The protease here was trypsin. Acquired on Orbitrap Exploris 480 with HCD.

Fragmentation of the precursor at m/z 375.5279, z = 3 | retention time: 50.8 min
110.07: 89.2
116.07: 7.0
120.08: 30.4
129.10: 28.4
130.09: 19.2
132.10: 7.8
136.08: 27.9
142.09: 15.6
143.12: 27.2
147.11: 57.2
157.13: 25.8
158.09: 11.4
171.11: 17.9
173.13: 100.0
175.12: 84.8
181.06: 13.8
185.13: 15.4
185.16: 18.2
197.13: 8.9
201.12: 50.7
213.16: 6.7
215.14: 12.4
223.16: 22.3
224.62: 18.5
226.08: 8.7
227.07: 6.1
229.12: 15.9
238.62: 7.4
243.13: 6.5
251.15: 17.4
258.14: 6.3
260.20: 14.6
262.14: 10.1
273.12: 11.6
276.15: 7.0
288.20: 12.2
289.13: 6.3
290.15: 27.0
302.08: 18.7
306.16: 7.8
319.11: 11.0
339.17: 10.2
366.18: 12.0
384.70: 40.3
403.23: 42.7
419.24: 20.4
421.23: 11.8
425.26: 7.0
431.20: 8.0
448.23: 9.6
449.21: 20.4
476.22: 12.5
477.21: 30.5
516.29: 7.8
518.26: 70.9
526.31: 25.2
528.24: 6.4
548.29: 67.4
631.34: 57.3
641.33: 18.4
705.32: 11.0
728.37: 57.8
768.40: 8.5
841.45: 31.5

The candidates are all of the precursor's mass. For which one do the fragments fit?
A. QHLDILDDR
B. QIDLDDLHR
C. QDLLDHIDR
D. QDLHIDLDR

D, sequence QDLHIDLDR.

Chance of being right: 0.99
Peak identities:
110.07  H immonium
158.09  y(1)-NH3
175.12  y(1)
226.08  b(2)-H2O
227.07  b(2)-NH3
238.62  b(4)-H2O^2
273.12  y(2)-NH3
290.15  y(2)
339.17  b(3)-H2O
366.18  DLH internal
384.70  y(6)^2
403.23  y(3)
476.22  b(4)-H2O
477.21  b(4)-NH3
518.26  y(4)
631.34  y(5)
705.32  b(6)-NH3
768.40  y(6)